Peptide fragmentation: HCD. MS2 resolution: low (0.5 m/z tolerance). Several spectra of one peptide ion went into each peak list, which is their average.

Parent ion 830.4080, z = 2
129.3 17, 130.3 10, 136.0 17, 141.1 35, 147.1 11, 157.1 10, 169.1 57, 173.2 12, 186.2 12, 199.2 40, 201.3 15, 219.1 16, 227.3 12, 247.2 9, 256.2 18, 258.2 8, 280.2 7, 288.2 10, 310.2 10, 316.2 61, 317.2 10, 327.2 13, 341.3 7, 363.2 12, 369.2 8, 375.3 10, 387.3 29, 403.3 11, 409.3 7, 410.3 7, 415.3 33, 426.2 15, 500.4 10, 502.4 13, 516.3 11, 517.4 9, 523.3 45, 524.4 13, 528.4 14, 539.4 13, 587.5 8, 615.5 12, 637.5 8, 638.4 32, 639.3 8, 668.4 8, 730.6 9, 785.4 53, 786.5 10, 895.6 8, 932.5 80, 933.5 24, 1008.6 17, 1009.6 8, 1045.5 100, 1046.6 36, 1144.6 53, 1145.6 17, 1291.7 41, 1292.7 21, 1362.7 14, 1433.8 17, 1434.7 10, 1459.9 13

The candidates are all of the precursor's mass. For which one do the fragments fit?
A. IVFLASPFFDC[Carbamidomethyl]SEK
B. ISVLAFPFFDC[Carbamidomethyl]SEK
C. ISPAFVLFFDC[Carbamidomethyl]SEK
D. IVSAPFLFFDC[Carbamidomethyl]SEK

Pick C, ISPAFVLFFDC[Carbamidomethyl]SEK.

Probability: 99%
Peak identities:
147.1	y1
173.2	a2
201.3	b2
258.2	y2-H2O
280.2	b3-H2O
341.3	a4
363.2	y3
369.2	b4
516.3	b5
523.3	y4
524.4	y4+i
587.5	a6
615.5	b6
637.5	y10-H2O^2
638.4	y5
639.3	y5+i
730.6	y12^2
785.4	y6
786.5	y6+i
932.5	y7
933.5	y7+i
1045.5	y8
1046.6	y8+i
1144.6	y9
1145.6	y9+i
1291.7	y10
1292.7	y10+i
1362.7	y11
1459.9	y12